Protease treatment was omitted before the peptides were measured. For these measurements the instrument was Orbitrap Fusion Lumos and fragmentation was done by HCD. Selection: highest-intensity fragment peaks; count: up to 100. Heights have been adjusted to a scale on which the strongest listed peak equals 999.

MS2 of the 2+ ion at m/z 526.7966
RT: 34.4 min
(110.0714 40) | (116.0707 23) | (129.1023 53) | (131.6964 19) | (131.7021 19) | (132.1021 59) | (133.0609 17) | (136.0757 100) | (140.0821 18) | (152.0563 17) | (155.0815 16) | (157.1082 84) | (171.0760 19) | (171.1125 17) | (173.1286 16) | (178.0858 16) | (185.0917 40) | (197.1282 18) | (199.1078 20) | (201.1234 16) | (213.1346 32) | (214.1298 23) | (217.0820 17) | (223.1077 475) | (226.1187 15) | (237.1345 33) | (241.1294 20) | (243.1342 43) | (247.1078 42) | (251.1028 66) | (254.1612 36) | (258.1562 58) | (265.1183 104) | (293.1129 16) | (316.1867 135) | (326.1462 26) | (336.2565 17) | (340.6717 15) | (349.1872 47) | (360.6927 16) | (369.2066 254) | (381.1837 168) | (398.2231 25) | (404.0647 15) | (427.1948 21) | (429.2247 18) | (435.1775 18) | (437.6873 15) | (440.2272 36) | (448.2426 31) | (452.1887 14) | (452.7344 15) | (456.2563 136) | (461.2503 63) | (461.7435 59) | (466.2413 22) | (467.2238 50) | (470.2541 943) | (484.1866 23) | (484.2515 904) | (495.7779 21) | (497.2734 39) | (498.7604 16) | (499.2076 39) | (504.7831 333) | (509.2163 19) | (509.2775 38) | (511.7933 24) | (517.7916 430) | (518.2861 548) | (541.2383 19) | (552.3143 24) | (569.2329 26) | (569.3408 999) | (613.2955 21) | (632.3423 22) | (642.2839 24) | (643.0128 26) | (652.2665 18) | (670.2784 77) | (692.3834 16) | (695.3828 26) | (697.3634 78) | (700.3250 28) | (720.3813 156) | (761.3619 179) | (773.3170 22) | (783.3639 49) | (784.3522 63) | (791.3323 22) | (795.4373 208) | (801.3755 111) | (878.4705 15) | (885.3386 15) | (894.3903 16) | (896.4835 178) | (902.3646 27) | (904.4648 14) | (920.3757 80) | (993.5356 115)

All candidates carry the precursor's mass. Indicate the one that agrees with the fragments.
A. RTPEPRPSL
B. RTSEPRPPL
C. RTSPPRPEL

A, namely RTPEPRPSL.

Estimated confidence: 99%
Ion assignments: 132.1021 [y1], 171.1125 [internal TP-CO], 185.0917 [internal PS], 199.1078 [internal TP], 201.1234 [y2-H2O], 241.1294 [b2-NH3], 254.1612 [internal PR], 258.1562 [b2], 316.1867 [y3], 360.6927 [b6-NH3++], 369.2066 [b6++], 398.2231 [y7++], 452.7344 [b8-NH3++], 456.2563 [a4], 461.2503 [b8++], 466.2413 [b4-H2O], 467.2238 [b4-NH3], 484.2515 [b4], 517.7916 [p-H2O++], 518.2861 [p-NH3++], 552.3143 [y5-NH3], 569.3408 [y5], 720.3813 [b6-NH3], 795.4373 [y7], 878.4705 [y8-H2O], 896.4835 [y8], 904.4648 [b8-NH3]
Likely also present: SYTSHTNEI, 2+, precursor 526.24. Ions: 251.1028 [b2], 613.2955 [y5], 700.3250 [y6], 791.3323 [b7], 801.3755 [y7], 920.3757 [b8]